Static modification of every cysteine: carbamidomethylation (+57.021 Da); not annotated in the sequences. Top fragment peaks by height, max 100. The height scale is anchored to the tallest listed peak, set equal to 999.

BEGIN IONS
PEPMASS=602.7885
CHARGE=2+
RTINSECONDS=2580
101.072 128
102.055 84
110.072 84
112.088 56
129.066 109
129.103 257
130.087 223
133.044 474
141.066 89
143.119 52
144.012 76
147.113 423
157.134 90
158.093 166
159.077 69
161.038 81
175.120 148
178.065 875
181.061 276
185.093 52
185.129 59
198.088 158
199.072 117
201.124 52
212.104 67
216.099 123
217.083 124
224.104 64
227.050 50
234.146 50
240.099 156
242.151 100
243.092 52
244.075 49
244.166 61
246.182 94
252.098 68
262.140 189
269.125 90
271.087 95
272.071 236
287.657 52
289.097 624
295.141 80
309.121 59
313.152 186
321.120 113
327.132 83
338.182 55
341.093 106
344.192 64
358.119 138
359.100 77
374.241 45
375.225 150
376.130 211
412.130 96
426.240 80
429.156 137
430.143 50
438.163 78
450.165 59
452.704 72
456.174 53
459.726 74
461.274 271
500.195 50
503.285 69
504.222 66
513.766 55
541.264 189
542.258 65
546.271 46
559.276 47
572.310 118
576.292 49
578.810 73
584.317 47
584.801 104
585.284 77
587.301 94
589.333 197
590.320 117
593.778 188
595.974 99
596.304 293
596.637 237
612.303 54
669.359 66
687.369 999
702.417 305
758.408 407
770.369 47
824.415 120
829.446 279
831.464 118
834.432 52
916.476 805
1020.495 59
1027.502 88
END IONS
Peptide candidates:
1. CQSAAPSQLDK - high, 99%
Mods: only the fixed ones; Theoretical neutral mass: 1203.5554 Da; Precursor mass error: +5.9 ppm; Share of listed intensity explained: 53%; Bonds covered: 9 of 10; Precursor neutral mass: 1203.562 Da; Order taken from the database: C1-Q2
Peak labels:
101.072,immonium Q
129.103,y1-H2O
130.087,y1-NH3
133.044,a1
141.066,internal SA-H2O
147.113,y1
159.077,internal SA
185.093,internal PS
198.088,internal QS-H2O
216.099,internal QS
242.151,internal QL
262.140,y2
271.087,b2-H2O
272.071,b2-NH3
289.097,b2
295.141,internal PSQ-H2O
313.152,internal PSQ
344.192,y6²⁺
358.119,b3-H2O
359.100,b3-NH3
375.225,y3
376.130,b3
429.156,b4-H2O
430.143,b4-NH3
500.195,b5-H2O
503.285,y4
513.766,y10-H2O²⁺
541.264,internal PSQLD
572.310,y5-H2O
590.320,y5
593.778,precursor-H2O²⁺
669.359,y6-H2O
687.369,y6
758.408,y7
829.446,y8
916.476,y9
1027.502,y10-NH3

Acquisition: Origin (species): Homo sapiens. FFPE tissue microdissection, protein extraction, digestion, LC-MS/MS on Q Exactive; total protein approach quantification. The method of fragmentation was HCD.